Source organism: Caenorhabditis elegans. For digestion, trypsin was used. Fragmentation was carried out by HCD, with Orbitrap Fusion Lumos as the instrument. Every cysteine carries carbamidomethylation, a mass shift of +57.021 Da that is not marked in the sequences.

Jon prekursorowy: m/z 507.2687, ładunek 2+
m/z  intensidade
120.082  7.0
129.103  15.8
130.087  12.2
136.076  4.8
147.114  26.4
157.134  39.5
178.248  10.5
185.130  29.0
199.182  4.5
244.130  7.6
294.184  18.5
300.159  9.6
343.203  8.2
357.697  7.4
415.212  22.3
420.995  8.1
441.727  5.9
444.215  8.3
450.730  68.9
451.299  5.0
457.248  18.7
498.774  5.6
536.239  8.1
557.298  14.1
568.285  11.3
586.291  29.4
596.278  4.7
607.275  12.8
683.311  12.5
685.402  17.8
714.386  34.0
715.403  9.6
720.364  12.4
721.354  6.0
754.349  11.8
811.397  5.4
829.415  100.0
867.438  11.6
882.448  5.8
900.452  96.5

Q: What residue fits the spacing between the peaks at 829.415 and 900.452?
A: The match is alanine (A): gap 71.037, residue mass 71.037.

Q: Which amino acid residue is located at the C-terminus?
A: K, that is, lysine.

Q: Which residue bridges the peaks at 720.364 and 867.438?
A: The spacing of 147.074 matches phenylalanine (F), whose residue mass is 147.068.

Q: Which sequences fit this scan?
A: LADKEYFK
Confidence in the match: 99%

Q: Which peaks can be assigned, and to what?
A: 147.114 (y1+), 294.184 (y2+), 457.248 (y3+), 586.291 (y4+), 714.386 (y5+), 357.697 (y5++), 829.415 (y6+), 415.212 (y6++), 900.452 (y7+), 450.730 (y7++), 185.130 (b2+), 300.159 (b3+), 557.298 (b5+), 720.364 (b6+), 867.438 (b7+), 129.103 (y1-H2O+), 130.087 (y1-NH3+), 568.285 (y4-H2O+), 811.397 (y6-H2O+), 882.448 (y7-H2O+), 441.727 (y7-H2O++), 157.134 (a2+), 244.130 (DK internal), 444.215 (ADKE internal), 536.239 (DKEY internal), 120.082 (Imm-F), 136.076 (Imm-Y)